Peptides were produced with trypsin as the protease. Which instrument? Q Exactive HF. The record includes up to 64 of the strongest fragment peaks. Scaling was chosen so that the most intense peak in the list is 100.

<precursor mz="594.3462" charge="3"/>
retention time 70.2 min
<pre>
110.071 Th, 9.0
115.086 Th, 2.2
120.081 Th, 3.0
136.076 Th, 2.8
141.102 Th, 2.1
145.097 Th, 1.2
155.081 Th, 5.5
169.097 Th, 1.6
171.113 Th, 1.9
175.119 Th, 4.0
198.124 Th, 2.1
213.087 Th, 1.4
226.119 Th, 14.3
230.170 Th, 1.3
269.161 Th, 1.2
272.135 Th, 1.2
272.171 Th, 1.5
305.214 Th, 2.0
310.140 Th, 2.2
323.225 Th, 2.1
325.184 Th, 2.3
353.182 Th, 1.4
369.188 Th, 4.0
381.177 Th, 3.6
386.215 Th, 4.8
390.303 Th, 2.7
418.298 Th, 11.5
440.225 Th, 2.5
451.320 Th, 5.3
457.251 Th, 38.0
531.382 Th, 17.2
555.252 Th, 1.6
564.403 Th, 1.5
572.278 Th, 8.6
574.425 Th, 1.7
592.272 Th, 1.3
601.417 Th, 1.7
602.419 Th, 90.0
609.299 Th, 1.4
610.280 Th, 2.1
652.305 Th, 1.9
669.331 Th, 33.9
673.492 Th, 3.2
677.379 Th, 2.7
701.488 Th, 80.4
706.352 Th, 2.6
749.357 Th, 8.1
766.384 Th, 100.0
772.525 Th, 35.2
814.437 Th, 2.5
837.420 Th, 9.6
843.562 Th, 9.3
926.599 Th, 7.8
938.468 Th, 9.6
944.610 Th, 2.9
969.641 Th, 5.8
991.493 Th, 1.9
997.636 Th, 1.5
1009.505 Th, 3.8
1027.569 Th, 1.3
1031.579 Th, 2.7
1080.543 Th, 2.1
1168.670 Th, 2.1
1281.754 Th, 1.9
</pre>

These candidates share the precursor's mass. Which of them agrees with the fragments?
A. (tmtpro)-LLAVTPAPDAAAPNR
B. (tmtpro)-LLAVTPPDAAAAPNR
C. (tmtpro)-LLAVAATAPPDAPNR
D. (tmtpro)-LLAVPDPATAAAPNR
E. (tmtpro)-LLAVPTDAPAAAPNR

C
Tally of matched b and y ions: 8 for A, 8 for B, 17 for C, 8 for D and 8 for E.

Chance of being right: 99%
Assigned peaks:
m/z 175.119: y1
m/z 386.215: y3
m/z 457.251: y4
m/z 572.278: y5
m/z 669.331: y6
m/z 766.384: y7
m/z 837.420: y8
m/z 938.468: y9
m/z 1009.505: y10
m/z 1080.543: y11
m/z 418.298: b1
m/z 531.382: b2
m/z 602.419: b3
m/z 701.488: b4
m/z 772.525: b5
m/z 843.562: b6
m/z 944.610: b7
m/z 272.135: y2-17
m/z 369.188: y3-17
m/z 440.225: y4-17
m/z 555.252: y5-17
m/z 652.305: y6-17
m/z 749.357: y7-17
m/z 991.493: y10-18
m/z 926.599: b7-18
m/z 997.636: b8-18
m/z 390.303: a1
m/z 574.425: a3
m/z 673.492: a4
m/z 141.102: int(AP-28)
m/z 169.097: int(AP)
m/z 171.113: int(AV)
m/z 213.087: int(PD)
m/z 310.140: int(PPD)
m/z 381.177: int(APPD)
m/z 592.272: int(PPDAPN)
m/z 305.214: cleaved tag